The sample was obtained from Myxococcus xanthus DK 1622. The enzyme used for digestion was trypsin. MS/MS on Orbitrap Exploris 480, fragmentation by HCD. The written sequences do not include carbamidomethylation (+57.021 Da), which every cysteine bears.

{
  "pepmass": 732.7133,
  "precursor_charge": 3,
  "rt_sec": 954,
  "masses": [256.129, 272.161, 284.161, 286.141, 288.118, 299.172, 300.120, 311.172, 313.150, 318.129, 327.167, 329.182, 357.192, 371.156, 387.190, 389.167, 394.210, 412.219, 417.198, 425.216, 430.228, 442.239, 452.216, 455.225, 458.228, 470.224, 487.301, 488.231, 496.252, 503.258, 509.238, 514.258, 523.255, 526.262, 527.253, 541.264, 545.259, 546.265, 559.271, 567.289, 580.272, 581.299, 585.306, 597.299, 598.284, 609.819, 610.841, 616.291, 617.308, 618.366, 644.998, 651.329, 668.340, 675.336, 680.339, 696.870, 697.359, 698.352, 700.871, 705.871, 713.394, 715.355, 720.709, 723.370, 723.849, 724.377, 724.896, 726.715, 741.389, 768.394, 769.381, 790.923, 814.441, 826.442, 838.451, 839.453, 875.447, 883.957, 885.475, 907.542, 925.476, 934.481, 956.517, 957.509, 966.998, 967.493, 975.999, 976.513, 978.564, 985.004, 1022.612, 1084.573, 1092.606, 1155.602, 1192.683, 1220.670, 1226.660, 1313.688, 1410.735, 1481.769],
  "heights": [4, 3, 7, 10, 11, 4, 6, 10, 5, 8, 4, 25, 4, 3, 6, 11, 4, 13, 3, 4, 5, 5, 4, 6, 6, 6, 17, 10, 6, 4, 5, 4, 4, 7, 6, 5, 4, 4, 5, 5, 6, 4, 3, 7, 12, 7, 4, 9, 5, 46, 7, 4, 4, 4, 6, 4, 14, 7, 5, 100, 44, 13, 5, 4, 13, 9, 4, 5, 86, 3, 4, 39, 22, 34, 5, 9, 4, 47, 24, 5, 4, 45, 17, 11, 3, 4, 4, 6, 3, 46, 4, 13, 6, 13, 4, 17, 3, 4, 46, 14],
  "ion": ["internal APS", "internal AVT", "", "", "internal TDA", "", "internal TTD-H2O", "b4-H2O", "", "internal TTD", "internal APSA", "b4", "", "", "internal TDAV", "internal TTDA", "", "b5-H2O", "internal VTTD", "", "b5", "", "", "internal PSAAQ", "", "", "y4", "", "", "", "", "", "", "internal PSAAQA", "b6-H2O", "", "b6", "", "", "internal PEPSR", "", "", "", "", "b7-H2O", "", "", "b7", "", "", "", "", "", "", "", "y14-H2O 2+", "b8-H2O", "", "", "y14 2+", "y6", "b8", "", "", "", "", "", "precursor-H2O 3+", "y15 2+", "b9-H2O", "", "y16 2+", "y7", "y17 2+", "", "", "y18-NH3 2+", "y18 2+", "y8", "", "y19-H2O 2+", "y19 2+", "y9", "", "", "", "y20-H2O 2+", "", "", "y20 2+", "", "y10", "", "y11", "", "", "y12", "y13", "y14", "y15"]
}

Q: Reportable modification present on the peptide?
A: No, nothing to report.

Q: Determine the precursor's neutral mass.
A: The m/z less the proton mass (1.00728), all multiplied by 3, is 2195.118 Da.

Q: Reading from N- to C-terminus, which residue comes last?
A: K, lysine.

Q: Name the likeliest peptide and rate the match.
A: {"GAVTTDAVAPSAAQAATPEPSRK": "99%"}
Further peaks fit a co-eluting peptide: IDGRPVGIVANQPK [z=2] - 286.141 = b3, 442.239 = b4, 907.542 = b9, 1220.670 = b12